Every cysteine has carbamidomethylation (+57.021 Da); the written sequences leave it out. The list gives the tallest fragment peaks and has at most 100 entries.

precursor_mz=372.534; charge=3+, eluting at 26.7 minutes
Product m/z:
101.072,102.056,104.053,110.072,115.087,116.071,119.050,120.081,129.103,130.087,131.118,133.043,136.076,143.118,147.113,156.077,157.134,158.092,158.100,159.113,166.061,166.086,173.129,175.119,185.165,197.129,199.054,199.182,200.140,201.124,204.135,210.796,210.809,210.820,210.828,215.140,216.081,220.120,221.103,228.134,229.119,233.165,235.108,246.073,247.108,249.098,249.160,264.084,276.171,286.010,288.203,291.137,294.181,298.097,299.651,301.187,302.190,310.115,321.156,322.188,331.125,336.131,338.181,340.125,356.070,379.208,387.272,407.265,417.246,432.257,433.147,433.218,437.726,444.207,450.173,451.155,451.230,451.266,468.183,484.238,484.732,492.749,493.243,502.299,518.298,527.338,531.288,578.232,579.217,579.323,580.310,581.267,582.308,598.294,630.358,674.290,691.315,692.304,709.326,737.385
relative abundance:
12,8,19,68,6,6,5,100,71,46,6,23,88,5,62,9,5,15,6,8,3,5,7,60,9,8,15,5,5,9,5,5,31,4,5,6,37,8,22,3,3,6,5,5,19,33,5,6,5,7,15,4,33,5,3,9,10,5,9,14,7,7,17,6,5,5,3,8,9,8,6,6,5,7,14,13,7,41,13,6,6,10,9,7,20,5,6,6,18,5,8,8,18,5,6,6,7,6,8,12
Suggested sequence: LQHSDQLFK - very strong
Elemental formula: C50H78N14O15 | Theoretical neutral mass: 1114.5771 Da | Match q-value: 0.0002 | Observed mass: 1114.580 Da
Fragment annotation:
* 101.07 = imm(Q)
* 110.07 = imm(H)
* 120.08 = imm(F)
* 129.10 = y1-H2O
* 130.09 = y1-NH3
* 147.11 = y1
* 204.14 = y3++
* 276.17 = y2-H2O
* 291.14 = b5++
* 294.18 = y2
* 331.13 = internal-SDQ
* 340.13 = internal-HSD
* 379.21 = b3
* 407.27 = y3
* 437.73 = y7++
* 444.21 = internal-SDQL
* 468.18 = internal-QHSD
* 492.75 = y8-H2O++
* 493.24 = y8-NH3++
* 518.30 = y4-NH3
* 581.27 = b5
* 691.32 = b6-H2O
* 692.30 = b6-NH3
* 709.33 = b6
* 737.39 = y6

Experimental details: The sample derives from Macrostomum lignano. The sample: strain: DV1; material: tail tissue; extract: deglycosylated. The digest was prepared with trypsin. For these measurements the instrument was Q Exactive and fragmentation was done by HCD.